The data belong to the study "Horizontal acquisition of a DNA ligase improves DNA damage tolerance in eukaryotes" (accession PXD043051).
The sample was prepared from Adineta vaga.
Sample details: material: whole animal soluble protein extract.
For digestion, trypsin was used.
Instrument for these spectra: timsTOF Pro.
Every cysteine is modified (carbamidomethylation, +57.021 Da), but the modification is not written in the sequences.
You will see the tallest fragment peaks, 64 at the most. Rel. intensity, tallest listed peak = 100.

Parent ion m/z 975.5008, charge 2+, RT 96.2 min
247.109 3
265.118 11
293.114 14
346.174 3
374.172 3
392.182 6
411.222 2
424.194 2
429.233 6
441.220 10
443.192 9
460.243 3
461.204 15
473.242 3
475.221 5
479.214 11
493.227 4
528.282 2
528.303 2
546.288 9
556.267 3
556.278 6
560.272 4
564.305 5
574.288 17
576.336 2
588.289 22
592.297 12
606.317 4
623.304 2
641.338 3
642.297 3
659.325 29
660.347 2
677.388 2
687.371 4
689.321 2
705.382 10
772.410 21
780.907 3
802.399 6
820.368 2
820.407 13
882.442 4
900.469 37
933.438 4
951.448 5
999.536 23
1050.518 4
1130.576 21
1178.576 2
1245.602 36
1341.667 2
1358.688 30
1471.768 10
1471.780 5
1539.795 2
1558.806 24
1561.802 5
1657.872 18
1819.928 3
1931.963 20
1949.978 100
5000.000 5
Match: EYVSLLDMVQLAFHER (high)
Precursor error: +7.9 ppm
Share of listed intensity explained: 82%
Backbone bonds with an ion: 12 of 15
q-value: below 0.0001
Measured neutral mass: 1948.987 Da
Order taken from the database: E1-Y2, H14-R16
Identified fragments: 265.118: a2; 293.114: b2; 374.172: b3-H2O; 392.182: b3; 424.194: y3-NH3; 429.233: internal-SLLD; 441.220: y3; 461.204: b4-H2O; 473.242: internal-LLDM; 479.214: b4; 564.305: a5; 574.288: b5-H2O; 588.289: y4; 592.297: b5; 623.304: y10^2+; 642.297: y5-NH3; 659.325: y5; 677.388: a6; 687.371: b6-H2O; 705.382: b6; 772.410: y6; 802.399: b7-H2O; 820.407: b7; 900.469: y7; 933.438: b8-H2O; 951.448: b8; 999.536: y8; 1050.518: b9; 1130.576: y9; 1178.576: b10; 1245.602: y10; 1341.667: y11-NH3; 1358.688: y11; 1471.768: y12; 1558.806: y13; 1657.872: y14; 1949.978: precursor